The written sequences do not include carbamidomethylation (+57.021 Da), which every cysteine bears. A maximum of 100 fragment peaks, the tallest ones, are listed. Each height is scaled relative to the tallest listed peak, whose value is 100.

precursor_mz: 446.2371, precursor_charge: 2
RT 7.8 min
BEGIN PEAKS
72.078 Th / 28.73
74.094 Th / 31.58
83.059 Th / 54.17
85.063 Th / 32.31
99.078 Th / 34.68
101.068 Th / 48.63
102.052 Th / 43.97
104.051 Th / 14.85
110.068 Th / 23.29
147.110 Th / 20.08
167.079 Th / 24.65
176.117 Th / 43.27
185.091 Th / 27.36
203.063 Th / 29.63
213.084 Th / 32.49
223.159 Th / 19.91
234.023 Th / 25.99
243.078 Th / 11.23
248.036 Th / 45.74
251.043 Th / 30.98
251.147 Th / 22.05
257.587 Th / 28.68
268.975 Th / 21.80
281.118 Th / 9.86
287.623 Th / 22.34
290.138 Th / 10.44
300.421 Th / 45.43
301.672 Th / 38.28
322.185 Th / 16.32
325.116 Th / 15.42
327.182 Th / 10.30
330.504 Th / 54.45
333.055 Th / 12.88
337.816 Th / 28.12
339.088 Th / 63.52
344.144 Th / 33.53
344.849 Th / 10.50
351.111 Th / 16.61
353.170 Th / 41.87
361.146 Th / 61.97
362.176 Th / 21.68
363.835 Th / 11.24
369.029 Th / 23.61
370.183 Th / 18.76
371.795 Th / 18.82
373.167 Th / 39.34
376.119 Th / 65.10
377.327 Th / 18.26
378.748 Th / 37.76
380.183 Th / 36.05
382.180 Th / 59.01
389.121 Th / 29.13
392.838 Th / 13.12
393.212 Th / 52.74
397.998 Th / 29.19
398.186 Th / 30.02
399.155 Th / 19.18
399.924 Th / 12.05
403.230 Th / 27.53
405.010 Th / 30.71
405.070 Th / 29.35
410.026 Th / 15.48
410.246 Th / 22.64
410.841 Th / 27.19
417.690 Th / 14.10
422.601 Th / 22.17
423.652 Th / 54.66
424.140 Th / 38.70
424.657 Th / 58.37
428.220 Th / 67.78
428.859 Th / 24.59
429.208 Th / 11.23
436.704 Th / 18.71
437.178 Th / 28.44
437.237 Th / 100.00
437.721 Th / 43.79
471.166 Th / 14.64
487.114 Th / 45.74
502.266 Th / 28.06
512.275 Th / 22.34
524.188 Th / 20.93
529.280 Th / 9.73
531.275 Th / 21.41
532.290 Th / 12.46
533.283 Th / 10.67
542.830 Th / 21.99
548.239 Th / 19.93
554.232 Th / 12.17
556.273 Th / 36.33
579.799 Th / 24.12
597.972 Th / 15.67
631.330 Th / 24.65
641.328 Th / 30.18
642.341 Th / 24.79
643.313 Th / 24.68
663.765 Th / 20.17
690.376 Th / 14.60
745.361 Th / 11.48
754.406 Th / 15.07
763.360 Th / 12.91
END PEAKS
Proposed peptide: HLELHDK (0.90)
Molecular formula: C39H62N12O12
Theoretical neutral mass: 890.4610 Da
Error: -1.5 ppm
Explained intensity: 13%
Backbone bonds with an ion: 4 of 6
From protein: Isocitrate dehydrogenase [NAD] catalytic subunit 5 (L484_024368, W9SLH0)
Position in protein: 333-339
Order taken from the database: L4-D6
Assignments: 110.068 -> Imm-H | 147.110 -> y1 | 223.159 -> a2 | 251.147 -> b2 | 362.176 -> b3-H2O | 380.183 -> b3 | 437.237 -> precursor-H2O++ | 437.721 -> precursor-NH3++ | 512.275 -> y4 | 641.328 -> y5 | 745.361 -> b6 | 754.406 -> y6

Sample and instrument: Organism(s): Morus alba. Experimental condition: material: suspension culture cells; extract: total protein, phenol extraction, tryptic digest; treatment: control (unelicited); time: 24 h. The proteins were cleaved with trypsin. Mass spectrometer 6550 iFunnel Q-TOF LC/MS, fragmentation CID.